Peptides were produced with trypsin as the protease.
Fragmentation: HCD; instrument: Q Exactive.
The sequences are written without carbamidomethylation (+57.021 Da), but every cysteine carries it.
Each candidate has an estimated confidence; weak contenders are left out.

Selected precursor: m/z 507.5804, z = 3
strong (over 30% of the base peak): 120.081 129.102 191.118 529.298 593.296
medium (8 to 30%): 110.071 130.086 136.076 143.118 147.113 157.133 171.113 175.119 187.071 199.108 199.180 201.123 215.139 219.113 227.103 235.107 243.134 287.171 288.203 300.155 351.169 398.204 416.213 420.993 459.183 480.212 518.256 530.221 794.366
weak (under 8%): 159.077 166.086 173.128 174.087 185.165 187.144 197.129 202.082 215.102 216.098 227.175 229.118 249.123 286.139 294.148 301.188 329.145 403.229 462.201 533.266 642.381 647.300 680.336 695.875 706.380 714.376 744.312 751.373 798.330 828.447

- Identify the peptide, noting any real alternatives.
  NSQEAVDAILEGM(+15.99)K [99%]

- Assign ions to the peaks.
  129.102 y1-18, 130.086 y1-17, 147.113 y1, 174.087 a2, 202.082 b2, 286.139 int AVD, 287.171 y3-64, 294.148 y2, 300.155 int EAV, 329.145 int QEA, 351.169 y3, 416.213 y4-64, 459.183 b4, 462.201 y4-18, 480.212 y4, 529.298 y5-64, 530.221 b5, 593.296 y5, 642.381 y6-64, 706.380 y6, 744.312 b7, 798.330 b8-17, 828.447 y8-64

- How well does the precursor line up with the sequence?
  We calculate m/z 507.5802, so the error is +0.4 ppm.

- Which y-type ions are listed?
  y1, y2, y3, y4, y5 and y6.

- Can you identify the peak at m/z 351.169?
  m/z 351.169, ion y3, the last 3 residues (GMK), charge 1+.